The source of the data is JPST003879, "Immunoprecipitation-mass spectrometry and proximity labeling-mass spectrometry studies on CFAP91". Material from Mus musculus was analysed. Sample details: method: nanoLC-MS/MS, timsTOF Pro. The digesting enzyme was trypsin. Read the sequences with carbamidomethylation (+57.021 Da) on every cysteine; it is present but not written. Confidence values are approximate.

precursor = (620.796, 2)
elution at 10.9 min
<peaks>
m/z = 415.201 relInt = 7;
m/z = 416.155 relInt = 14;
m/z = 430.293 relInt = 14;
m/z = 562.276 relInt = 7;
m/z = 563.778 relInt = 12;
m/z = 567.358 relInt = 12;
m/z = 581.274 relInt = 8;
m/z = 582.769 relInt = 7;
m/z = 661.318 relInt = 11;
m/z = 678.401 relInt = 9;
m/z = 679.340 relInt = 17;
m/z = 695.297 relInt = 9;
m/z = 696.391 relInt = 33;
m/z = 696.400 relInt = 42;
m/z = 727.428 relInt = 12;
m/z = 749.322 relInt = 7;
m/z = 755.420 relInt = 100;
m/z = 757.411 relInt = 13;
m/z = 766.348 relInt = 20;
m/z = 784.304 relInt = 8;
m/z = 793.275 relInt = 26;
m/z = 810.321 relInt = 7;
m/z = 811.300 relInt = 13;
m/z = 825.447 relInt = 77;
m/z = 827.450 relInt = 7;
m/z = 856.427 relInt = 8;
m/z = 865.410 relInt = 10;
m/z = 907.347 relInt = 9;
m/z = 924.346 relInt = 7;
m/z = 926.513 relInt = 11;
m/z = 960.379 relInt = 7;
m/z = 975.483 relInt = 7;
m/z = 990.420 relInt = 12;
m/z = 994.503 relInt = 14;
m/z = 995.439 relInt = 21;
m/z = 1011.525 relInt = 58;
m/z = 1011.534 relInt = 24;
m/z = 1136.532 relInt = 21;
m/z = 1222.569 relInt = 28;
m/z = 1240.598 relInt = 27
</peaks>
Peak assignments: 416.16 (b3+), 563.78 (y9++), 567.36 (y5+), 678.40 (y6-H2O+), 696.40 (y6+), 811.30 (b6+), 825.45 (y7+), 907.35 (b7-NH3+), 994.50 (y8-NH3+), 1011.53 (y8+), 1240.60 (precursor+)
Likeliest peptide: NDWEEHLAVK
Conf.: 0.99
Modifications: none
Calculated monoisotopic mass: 1239.5884 Da
Backbone bonds with an ion: 6 of 9
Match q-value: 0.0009
From protein: Heat shock protein HSP 90-alpha (Hsp90aa1, P07901)
Cleavage: one end was not made by the enzyme
Residues whose order the peaks leave open: L7-K10